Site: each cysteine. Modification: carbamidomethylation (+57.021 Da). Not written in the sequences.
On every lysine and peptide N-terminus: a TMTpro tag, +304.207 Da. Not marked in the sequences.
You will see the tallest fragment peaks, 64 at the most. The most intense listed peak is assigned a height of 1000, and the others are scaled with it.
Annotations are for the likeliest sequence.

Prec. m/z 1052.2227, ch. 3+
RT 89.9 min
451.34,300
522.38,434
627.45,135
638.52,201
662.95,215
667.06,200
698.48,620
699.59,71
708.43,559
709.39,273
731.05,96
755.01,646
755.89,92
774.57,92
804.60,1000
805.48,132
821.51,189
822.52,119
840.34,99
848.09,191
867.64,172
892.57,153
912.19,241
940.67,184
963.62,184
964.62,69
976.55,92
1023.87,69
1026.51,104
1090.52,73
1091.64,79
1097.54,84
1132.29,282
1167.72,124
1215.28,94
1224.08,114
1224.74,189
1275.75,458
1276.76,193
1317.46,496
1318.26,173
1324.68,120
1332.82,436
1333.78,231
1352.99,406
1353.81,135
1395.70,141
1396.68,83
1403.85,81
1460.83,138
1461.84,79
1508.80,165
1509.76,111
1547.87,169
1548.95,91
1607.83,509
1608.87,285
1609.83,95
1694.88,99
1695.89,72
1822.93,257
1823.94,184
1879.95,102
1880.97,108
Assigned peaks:
y(1)	451.34
y(2)	522.38
b(8)(2+)	627.45
y(9)(2+)	638.52
b(9)(2+)	662.95
y(10)(2+)	667.06
b(10)(2+)	698.48
y(3)	708.43
y(12)(2+)	731.05
b(11)(2+)	755.01
y(13)(2+)	774.57
b(12)(2+)	804.60
y(4)	821.51
y(4) iso1	822.52
b(13)(2+)	848.09
b(14)-H2O(2+)	867.64
y(5)	892.57
b(15)(2+)	912.19
b(16)(2+)	940.67
y(6)	963.62
y(6) iso1	964.62
b(6)	976.55
b(7)	1090.52
y(7)	1091.64
b(20)(2+)	1132.29
b(21)(2+)	1167.72
b(22)(2+) or y(22)(2+)	1224.08
y(9)	1275.75
y(9) iso1	1276.76
b(23)(2+)	1317.46
b(9)	1324.68
y(10)	1332.82
y(10) iso1	1333.78
b(24)(2+)	1352.99
b(10)	1395.70
b(10) iso1	1396.68
y(11)	1403.85
y(12)	1460.83
y(12) iso1	1461.84
b(11)	1508.80
b(11) iso1	1509.76
y(13)	1547.87
y(13) iso1	1548.95
b(12)	1607.83
b(12) iso1	1608.87
b(13)	1694.88
b(13) iso1	1695.89
b(15)	1822.93
b(15) iso1	1823.94
b(16)	1879.95
b(16) iso1	1880.97
Assignment: EDCPGLNYAALVSGAGPSQAALWAK
Assignment confidence: almost certain
PTMs: only the fixed ones | Calculated monoisotopic mass: 3153.6414 Da | Protein: Nicotinate-nucleotide pyrophosphorylase [carboxylating] (QPRT, Q15274) | Location: 25-49 | Neutral mass: 3153.646 Da

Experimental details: The sample is from Homo sapiens. Conditions of this sample: material: retina (macular punch inferior to fovea); mixed in multiplex: post-mortem interval 12 h and 18 h, 7 donors; fraction: high pH fraction 30% acetonitrile. Protease used: trypsin. Acquisition: CID on Orbitrap Eclipse. Low-resolution MS/MS; allow 0.5 m/z on fragment masses.